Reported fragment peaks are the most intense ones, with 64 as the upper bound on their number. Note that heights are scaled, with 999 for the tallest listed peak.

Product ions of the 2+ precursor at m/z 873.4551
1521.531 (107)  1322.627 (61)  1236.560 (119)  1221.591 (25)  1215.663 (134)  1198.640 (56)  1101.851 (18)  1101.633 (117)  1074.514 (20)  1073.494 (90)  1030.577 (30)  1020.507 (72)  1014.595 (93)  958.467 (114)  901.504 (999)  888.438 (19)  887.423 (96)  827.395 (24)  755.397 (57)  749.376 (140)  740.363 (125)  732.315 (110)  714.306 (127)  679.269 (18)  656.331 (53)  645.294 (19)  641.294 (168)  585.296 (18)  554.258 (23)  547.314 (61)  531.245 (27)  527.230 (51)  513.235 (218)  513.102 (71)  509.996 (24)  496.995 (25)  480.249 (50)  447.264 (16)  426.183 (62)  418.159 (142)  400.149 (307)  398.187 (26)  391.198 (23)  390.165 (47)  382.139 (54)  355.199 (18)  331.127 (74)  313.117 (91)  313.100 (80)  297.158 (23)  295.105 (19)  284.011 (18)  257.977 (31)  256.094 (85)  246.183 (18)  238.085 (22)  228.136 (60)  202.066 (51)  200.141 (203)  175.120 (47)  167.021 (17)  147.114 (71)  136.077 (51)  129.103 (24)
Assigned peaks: y1 at 147.114, y2 at 246.183, y5 at 547.314, y9 at 901.504, y10 at 1014.595, y11 at 1101.633, y12 at 1215.663, b4 at 331.127, b5 at 418.159, b6 at 531.245, b7 at 645.294, b8 at 732.315, y1-H2O at 129.103, y12-NH3 at 1198.640, b3-H2O at 256.094, b4-H2O at 313.117, b5-H2O at 400.149, b6-H2O at 513.235, b8-H2O at 714.306, b9-H2O at 827.395, a5 at 390.165, LN-CO internal at 200.141, LN internal at 228.136, IPSG internal at 355.199, PSGLTE internal at 585.296
Candidate peptides:
1. [Acetyl]-GSSGSLNSIPSGLTEAVK (prob. 0.99)
Protein: Toll-like receptor 2 (TLR2, O60603)

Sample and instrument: Organism: Homo sapiens. Digested with trypsin. Ions fragmented via HCD.